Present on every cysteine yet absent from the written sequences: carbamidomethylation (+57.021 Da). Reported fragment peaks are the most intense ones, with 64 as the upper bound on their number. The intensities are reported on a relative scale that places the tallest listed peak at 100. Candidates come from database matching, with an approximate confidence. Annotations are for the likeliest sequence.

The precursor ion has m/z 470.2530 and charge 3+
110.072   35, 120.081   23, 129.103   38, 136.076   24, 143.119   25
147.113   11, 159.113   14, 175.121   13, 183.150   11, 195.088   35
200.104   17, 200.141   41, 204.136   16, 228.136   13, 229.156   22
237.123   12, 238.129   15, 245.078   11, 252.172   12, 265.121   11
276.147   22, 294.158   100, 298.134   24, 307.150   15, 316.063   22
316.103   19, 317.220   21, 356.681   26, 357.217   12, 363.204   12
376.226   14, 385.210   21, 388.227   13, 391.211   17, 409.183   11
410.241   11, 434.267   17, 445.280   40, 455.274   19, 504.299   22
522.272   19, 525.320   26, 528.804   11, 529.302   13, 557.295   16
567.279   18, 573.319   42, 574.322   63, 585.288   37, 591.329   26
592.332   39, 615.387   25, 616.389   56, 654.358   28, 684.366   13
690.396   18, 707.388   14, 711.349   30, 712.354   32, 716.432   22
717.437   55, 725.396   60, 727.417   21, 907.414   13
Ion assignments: y1 +K at 147.11, y2 +G at 204.14, y3 +L at 317.22, y3^2 at 159.11, y5 +AH at 525.32, y6 +E at 654.36, y7 +A at 725.40, y7^2 at 363.20, b3 +(fo)-KLD at 385.21, b5 +EA at 585.29, b6 +V at 684.37, y7-18 at 707.39, b2-18 at 252.17, b5-18 at 567.28, a1 at 129.10, a3 at 357.22, a5 at 557.30, internal AEAH at 409.18, immonium H at 110.07
ID: (fo)-KLDEAVAEAHLGK (confidence 0.60); alternatively K(fo)LDEAVAEAHLGK (confidence 0.10)
Positional isomers that this scan does not fully resolve.

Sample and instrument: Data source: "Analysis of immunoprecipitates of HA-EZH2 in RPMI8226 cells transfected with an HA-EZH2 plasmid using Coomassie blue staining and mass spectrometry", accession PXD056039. Source species: Homo sapiens. The sample: strain: RPMI8226; material: myeloma cell line immunoprecipitate; genotype: transfected with HA-EZH2 plasmid; treatment: anti-HA immunoprecipitation (bait HA-EZH2); extract: anti-HA immunoprecipitate, SDS-PAGE gel band, trypsin digest. Proteins were cut into peptides with trypsin. Instrument and fragmentation method: LTQ Orbitrap, HCD.